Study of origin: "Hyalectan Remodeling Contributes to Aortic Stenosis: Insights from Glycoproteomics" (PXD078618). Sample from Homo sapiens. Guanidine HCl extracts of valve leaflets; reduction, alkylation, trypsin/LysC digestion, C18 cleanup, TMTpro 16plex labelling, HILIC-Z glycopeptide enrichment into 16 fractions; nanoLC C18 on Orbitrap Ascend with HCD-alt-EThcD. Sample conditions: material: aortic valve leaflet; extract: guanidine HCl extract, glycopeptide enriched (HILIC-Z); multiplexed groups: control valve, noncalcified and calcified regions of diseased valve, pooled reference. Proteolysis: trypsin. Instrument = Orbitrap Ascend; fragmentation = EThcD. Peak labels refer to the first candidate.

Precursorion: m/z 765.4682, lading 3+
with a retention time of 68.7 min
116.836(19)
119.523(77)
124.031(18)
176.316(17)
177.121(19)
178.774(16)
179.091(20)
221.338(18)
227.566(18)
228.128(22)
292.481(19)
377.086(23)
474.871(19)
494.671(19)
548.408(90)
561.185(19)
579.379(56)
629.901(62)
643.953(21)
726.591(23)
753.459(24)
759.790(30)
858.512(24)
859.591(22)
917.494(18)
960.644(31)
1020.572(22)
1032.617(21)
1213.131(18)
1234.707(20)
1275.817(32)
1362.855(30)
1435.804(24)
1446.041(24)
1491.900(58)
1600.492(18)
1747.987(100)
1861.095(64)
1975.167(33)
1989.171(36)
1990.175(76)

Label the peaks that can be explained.
c2 548.408
y2 579.379
precursor-17^3+ 759.790
c5 859.591
c6 960.644
z6 1020.572
z8 1234.707
c9 1275.817
c10 1362.855
y10-17 1435.804
c11 1491.900
z13 1747.987
c14 1861.095

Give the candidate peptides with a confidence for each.
[+304.2071]-LLTPITTLTSEQIQK[+304.2071]
Certainty: 0.99
Not ruled out: none

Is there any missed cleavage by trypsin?
Zero.

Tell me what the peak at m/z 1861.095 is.
The peak at m/z 1861.095 is assigned to c14, which represents the first 14 residues (LLTPITTLTSEQIQ), charge 1+.